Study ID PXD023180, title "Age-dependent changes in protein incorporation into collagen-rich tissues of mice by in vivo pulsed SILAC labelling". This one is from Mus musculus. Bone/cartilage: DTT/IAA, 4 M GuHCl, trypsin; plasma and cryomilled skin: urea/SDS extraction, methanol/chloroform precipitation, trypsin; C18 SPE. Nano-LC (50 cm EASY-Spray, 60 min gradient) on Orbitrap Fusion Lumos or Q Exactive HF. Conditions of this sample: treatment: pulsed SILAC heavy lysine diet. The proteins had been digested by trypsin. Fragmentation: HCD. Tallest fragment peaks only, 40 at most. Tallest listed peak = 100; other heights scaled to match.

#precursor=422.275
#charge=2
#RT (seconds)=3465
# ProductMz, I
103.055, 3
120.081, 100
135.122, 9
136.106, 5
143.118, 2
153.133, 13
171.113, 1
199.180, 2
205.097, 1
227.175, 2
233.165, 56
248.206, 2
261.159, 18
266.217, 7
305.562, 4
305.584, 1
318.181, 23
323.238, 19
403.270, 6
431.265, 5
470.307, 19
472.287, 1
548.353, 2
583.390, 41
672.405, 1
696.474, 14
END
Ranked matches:
* FLLFGLK(+6.02) (prob. 99%)
Chemical formula: C38[13C]6H68N8O8; Calculated monoisotopic mass: 842.5361 Da; Bond coverage: 6 of 6; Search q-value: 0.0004; Precursor neutral mass: 842.535 Da; Order not shown by the fragments: none
Peak assignments:
120.081: imm(F)
233.165: a2+
583.390: y5+
318.181: internal LFG
470.307: y4+
323.238: y3+
261.159: b2+
696.474: y6+
153.133: y1+
135.122: y1-H2O+
266.217: y2+
136.106: y1-NH3+
431.265: internal LLFG
143.118: internal GL-CO
199.180: internal LL-CO
248.206: y2-H2O+
227.175: internal LL
171.113: internal GL
205.097: internal FG